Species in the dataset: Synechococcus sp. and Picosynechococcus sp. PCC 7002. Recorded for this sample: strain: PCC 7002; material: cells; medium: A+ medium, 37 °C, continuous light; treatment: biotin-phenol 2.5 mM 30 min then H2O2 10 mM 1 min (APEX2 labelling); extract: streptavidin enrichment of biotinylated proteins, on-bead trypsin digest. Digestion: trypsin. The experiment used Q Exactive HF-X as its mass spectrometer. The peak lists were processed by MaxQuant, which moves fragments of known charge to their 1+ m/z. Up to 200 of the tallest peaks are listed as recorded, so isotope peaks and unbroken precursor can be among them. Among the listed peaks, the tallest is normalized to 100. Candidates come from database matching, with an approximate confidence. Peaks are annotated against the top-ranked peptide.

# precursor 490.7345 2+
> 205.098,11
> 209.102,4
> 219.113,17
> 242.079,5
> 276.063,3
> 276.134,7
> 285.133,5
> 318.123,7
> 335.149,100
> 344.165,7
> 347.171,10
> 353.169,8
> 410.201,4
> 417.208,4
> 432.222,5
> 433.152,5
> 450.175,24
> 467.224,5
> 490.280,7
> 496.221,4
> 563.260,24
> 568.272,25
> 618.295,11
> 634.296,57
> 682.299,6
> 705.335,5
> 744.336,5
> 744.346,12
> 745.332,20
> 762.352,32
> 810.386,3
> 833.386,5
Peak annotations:
335.15  y2 +C[Carbamidomethyl]R
450.18  y3 +D
563.26  y4 +L
634.30  y5 +A
762.35  y6 +Q
219.11  b2 +AF
347.17  b3 +Q
318.12  y2-NH3
433.15  y3-NH3
744.35  y6-H2O
745.33  y6-NH3
276.06  int. DC[Carbamidomethyl]
276.13  int. FQ
First choice: AFQALDC[Carbamidomethyl]R
Confidence in the match: 99%
Intensity explained: 71%
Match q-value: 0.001
Source protein: D-alanine--D-alanine ligase (ddl, B1XNQ0)
Residues: 284-291
Precursor neutral mass: 979.454 Da
Order not fixed by the main ion series: A1-F2, C7-R8